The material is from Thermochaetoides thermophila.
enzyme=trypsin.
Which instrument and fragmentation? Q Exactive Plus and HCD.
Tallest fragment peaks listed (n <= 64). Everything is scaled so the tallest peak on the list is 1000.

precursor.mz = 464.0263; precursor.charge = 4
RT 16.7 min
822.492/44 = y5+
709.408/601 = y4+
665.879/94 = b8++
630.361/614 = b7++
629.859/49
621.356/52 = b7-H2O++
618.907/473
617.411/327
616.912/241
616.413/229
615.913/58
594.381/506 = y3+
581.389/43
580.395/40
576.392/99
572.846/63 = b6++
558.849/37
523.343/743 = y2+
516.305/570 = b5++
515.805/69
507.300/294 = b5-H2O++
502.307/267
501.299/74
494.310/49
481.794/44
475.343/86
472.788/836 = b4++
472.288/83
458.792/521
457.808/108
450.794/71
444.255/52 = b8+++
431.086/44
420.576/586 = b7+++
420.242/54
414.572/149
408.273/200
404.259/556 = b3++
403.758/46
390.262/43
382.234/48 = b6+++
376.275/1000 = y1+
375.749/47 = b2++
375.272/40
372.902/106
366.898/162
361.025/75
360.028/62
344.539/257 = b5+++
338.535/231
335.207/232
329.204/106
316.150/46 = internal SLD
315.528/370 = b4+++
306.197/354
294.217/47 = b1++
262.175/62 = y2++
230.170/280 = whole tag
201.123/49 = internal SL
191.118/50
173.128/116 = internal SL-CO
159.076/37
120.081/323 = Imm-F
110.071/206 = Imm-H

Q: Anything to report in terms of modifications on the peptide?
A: Yes, report a TMT 6/10/11-plex tag on the N-terminus, a TMT 6/10/11-plex tag on K1 and a TMT 6/10/11-plex tag on K10.

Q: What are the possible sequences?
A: {"[TMT6plex]-K[TMT6plex]YGHSLDAFK[TMT6plex]": 0.99}